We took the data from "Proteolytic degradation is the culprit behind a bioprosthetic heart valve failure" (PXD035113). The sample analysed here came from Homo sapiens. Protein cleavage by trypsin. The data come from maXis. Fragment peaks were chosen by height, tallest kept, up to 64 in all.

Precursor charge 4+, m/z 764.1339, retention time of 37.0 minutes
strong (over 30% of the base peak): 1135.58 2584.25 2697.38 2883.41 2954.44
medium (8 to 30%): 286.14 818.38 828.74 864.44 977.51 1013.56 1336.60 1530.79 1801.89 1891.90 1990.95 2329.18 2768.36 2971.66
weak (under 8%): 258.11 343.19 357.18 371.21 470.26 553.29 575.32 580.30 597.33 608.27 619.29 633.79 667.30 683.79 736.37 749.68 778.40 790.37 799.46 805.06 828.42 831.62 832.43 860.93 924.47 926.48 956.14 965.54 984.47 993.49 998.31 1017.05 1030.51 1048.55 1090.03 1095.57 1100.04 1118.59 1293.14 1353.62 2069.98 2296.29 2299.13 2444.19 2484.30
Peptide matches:
- VADALTNAVAHVDDMPNALSALSDLH[Carbamidomethyl]AHK (30%)
- VADALTNAVAHVDDMPNALSALSDLHAH[Carbamidomethyl]K (30%)
- VADALTNAVAHVDDMPNALSALSD[Carbamidomethyl]LHAHK (15%)
- something else (25%)
The site of the modification is ambiguous.
Measured neutral mass: 3052.506 Da
Fragment ions (top candidate):
int. ADA: 258.11
b3: 286.14
b4: 357.18
b5: 470.26
b6-H2O: 553.29
y23+++: 828.42
y7: 864.44
b10: 926.48
y8: 977.51
b21-NH3++: 1030.51
y9: 1048.55
y20++: 1100.04
y10: 1135.58
y14: 1530.79
y17: 1891.90
y18: 1990.95
y24: 2584.25
y25: 2697.38
y26: 2768.36
y27: 2883.41
y28: 2954.44